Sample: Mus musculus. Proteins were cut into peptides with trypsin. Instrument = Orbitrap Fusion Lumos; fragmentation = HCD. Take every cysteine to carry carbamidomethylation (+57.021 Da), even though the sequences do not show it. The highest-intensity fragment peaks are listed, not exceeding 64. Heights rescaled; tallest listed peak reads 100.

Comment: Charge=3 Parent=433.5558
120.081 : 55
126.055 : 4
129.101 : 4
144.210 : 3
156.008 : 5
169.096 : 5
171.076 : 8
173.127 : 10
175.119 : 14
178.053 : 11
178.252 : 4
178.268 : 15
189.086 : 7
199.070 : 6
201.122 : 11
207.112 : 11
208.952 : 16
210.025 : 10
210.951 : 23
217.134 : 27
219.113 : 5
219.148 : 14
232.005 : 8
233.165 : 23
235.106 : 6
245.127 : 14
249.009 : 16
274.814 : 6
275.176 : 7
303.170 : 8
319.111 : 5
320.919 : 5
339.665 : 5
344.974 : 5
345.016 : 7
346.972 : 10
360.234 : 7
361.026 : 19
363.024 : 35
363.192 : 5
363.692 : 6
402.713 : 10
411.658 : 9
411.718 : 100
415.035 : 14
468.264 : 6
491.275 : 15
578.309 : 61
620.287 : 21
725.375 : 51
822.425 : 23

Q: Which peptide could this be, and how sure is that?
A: ESFLPFSMGKR
Confidence: high, 99%

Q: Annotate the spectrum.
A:
411.718	y7^2+
578.309	y5
120.081	imm. F
725.375	y6
217.134	internal-PF-28
822.425	y7
491.275	y4
245.127	internal-PF
175.119	y1
207.112	internal-SF-28
402.713	y7-18^2+
189.086	a2
360.234	y3
468.264	y8^2+
199.070	b2-18
235.106	internal-SF
363.192	y6^2+

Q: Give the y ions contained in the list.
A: y1, y3, y4, y5, y6, y7 and y8.

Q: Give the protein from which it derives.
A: Cytochrome P450 2J5 (Cyp2j5, O54749), residues 435 to 445 (other genes whose proteins hold it: 5).

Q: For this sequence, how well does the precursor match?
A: The error is -2.6 ppm relative to the theoretical m/z of 433.5569.